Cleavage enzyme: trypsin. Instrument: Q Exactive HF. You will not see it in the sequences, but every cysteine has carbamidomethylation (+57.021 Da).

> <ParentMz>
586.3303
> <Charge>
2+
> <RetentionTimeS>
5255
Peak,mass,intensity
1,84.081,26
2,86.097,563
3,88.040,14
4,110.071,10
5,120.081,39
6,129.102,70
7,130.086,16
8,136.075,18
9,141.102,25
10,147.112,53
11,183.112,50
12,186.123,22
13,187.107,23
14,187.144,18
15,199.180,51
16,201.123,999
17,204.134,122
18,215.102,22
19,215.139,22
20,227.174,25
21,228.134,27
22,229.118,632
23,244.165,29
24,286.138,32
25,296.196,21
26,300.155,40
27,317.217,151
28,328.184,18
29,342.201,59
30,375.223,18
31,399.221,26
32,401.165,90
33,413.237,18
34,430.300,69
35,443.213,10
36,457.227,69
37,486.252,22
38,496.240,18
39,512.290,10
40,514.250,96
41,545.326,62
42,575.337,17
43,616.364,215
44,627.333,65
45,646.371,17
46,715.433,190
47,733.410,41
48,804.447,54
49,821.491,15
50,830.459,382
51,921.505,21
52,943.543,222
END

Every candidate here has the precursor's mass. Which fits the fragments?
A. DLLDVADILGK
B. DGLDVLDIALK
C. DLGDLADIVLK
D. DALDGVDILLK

A, that is, DLLDVADILGK. Totals of matched b and y ions: 13 for A, 3 for B, 6 for C and 2 for D.

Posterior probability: 99%
Explained peaks:
147.112: y1
204.134: y2
317.217: y3
430.300: y4
545.326: y5
616.364: y6
715.433: y7
830.459: y8
943.543: y9
229.118: b2
342.201: b3
457.227: b4
627.333: b6
129.102: y1-H2O
130.086: y1-NH3
186.123: y2-H2O
187.107: y2-NH3
88.040: a1
201.123: a2
199.180: internal LL-CO
215.102: internal DV
227.174: internal LL
286.138: internal DVA
300.155: internal ADI
328.184: internal LDV
399.221: internal LDVA
401.165: internal DVAD
413.237: internal ADIL
84.081: imm K-NH3
86.097: imm L/I